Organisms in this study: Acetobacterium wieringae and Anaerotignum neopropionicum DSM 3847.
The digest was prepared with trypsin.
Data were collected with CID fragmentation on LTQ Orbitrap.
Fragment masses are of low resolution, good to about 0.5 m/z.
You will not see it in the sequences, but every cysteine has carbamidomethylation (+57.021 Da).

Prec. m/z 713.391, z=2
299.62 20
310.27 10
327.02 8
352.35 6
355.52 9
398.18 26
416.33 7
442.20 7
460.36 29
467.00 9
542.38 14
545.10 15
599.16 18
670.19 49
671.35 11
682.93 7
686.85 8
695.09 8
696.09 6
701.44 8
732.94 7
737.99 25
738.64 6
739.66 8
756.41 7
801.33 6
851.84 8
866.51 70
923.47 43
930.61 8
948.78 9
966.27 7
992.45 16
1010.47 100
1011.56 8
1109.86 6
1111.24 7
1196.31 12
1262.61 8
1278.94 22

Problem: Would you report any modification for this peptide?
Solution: Nope.

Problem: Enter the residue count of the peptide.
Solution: Peptide length = 15 residues.

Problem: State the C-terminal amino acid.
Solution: Lysine (K)

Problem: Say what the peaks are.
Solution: 460.36 y4; 670.19 y6 +PL; 866.51 y8 +PV; 923.47 y9 +G; 1010.47 y10 +S; 1196.31 y12 +SV; 599.16 y12++; 416.33 b5; 756.41 b9; 966.27 b11 +PL; 442.20 y4-H2O; 992.45 y10-H2O; 398.18 b5-H2O; 542.38 b7-H2O; 1262.61 b14-NH3; 671.35 y6 isotope; 1011.56 y10 isotope

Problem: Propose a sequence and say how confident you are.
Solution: TGASVSGPVPLPTDK [90%]

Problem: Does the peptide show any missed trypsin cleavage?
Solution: Count: 0.

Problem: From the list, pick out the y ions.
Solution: y4, y6, y8, y9, y10 and y12.

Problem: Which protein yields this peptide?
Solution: Small ribosomal subunit protein uS10 (rpsJ, A0A1F2PM94, Acetobacterium wieringae), residues 32 to 46.

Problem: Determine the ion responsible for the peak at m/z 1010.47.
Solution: m/z 1010.47 corresponds to y10, i.e. the last 10 residues (SGPVPLPTDK), charge 1+.